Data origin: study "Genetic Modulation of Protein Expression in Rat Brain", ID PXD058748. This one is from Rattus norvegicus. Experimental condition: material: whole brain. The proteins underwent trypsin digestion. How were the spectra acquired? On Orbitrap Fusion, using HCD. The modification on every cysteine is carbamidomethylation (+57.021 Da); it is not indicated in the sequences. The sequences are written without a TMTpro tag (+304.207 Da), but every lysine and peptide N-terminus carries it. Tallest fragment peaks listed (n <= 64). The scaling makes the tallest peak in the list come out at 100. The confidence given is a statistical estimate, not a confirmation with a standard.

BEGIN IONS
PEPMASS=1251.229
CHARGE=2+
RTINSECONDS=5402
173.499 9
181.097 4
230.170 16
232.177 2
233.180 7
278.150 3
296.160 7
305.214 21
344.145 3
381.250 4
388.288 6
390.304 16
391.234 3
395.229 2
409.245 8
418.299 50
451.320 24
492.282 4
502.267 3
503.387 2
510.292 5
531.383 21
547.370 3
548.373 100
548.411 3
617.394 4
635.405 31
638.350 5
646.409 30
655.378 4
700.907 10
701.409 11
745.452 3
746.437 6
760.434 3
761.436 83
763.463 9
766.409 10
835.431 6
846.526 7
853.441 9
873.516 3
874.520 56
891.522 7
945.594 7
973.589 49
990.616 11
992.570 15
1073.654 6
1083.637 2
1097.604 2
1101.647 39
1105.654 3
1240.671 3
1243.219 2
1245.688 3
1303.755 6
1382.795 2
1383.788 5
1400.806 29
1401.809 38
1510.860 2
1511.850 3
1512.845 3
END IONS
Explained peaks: y1 = 451.320, y2 = 548.373, y3 = 635.405, y4 = 763.463, y5 = 891.522, y6 = 992.570, y7 = 1105.654, y9 = 1303.755, y10 = 1400.806, y10++ = 700.907, b1 = 418.299, b2 = 531.383, b3 = 646.409, b4 = 761.436, b5 = 874.520, b6 = 973.589, b7 = 1101.647, y3-H2O = 617.394, y4-H2O = 745.452, y4-NH3 = 746.437, y5-H2O = 873.516, y10-H2O = 1382.795, y10-NH3 = 1383.788, y11-H2O = 1510.860, y11-NH3 = 1511.850, b7-H2O = 1083.637, a1 = 390.304, a2 = 503.387, a5 = 846.526, a6 = 945.594, a7 = 1073.654, internal PPT-H2O = 278.150, internal PPT = 296.160, internal LDD = 344.145, internal PPTI = 409.245, internal PPTIT = 510.292, internal PPTITQ = 638.350, whole tag = 305.214, y10++ 13C = 701.409, y10 13C = 1401.809, y11-NH3 13C = 1512.845
Best candidate: LLDDLVQPPTITQQSPK (confident, 99%)
Mods: only the fixed ones | Monoisotopic mass: 2500.4398 Da | Matched intensity: 86% | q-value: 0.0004 | Measured neutral mass: 2500.443 Da